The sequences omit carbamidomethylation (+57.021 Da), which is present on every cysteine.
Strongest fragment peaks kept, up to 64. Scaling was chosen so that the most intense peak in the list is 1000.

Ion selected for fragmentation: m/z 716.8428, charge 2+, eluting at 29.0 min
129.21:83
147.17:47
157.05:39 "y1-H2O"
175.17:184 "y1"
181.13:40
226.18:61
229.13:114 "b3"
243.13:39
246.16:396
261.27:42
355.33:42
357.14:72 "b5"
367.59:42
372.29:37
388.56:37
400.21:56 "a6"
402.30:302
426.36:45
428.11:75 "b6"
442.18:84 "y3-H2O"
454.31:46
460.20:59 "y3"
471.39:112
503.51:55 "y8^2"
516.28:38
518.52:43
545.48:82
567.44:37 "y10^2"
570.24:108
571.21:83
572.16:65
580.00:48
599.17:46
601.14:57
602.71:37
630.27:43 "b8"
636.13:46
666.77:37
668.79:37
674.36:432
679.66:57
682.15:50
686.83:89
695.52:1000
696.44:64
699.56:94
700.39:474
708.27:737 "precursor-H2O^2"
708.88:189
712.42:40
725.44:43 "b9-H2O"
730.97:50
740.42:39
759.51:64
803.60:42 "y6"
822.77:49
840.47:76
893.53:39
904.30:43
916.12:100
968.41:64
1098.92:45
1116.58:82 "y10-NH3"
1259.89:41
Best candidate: [+43.0058]-GGAAGASDLTERER (0.85); else something unlisted (0.15)
Mods: carbamylation on the N-terminus
Theoretical neutral mass: 1431.6702 Da
Explained intensity: 25%
Protein's organism: Methylorubrum extorquens
Residues the ladder does not order: G1-A3, S7-D8, L9-E11, R12-E13

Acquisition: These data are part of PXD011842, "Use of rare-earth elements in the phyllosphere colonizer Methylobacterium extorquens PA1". The sample material stems from Methylorubrum extorquens PA1. enzyme=trypsin. Instrument used: Orbitrap Fusion. Fragmentation used: HCD. The fragment scans are low resolution (about ±0.5 m/z).